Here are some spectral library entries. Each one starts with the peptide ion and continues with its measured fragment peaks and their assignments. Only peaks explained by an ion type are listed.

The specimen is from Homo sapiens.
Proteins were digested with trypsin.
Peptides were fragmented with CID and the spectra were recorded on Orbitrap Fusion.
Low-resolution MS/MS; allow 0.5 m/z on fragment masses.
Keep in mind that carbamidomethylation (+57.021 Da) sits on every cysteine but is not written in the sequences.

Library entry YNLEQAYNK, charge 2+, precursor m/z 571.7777
<pre>
1. m/z=261.22, I=24 y2
2. m/z=278.16, I=52 b2
3. m/z=391.24, I=12 b3
4. m/z=424.22, I=16 y3
5. m/z=495.30, I=21 y4
6. m/z=503.35, I=14 b4-NH3
7. m/z=520.34, I=12 b4
8. m/z=563.64, I=36 p-NH3(2+)
9. m/z=606.43, I=18 y5-NH3
10. m/z=607.41, I=9 y5-NH3+i
11. m/z=623.41, I=40 y5
12. m/z=719.48, I=13 b6
13. m/z=752.45, I=47 y6
14. m/z=865.46, I=100 y7
15. m/z=979.57, I=27 y8
</pre>
Estimated confidence: 99%

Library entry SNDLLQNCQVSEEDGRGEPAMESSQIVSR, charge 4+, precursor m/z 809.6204
<pre>
1. m/z=361.28, I=47 y3
2. m/z=474.25, I=45 y4
3. m/z=602.37, I=47 y5
4. m/z=659.57, I=26 y18(3+)
5. m/z=689.48, I=29 y6
6. m/z=776.49, I=42 y7
7. m/z=785.53, I=29 b7
8. m/z=905.46, I=47 y8
9. m/z=924.65, I=42 y17(2+)
10. m/z=989.36, I=35 y18(2+)
11. m/z=1016.47, I=50 b18(2+)
12. m/z=1032.85, I=100 y19(2+)
13. m/z=1082.40, I=62 y20(2+)
14. m/z=1390.65, I=44 y13
</pre>
Estimated confidence: 99%

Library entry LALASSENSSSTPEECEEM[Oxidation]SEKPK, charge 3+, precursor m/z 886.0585
<pre>
1. m/z=157.08, I=8 a2
2. m/z=185.13, I=21 b2
3. m/z=298.19, I=25 b3
4. m/z=341.32, I=6 a4
5. m/z=369.26, I=11 b4
6. m/z=438.35, I=6 b5-H2O
7. m/z=755.10, I=24 y12(2+)
8. m/z=805.52, I=8 y13(2+)
9. m/z=849.09, I=13 y14(2+)
10. m/z=892.67, I=21 y15(2+)
11. m/z=936.23, I=25 y16(2+)
12. m/z=993.31, I=42 y8
13. m/z=994.17, I=32 y8+i
14. m/z=1057.81, I=30 y18(2+)
15. m/z=1101.34, I=58 y19(2+)
16. m/z=1144.80, I=100 y20(2+)
17. m/z=1153.48, I=6 y9
18. m/z=1180.34, I=71 y21(2+)
19. m/z=1236.91, I=23 y22(2+)
</pre>
Estimated confidence: 98%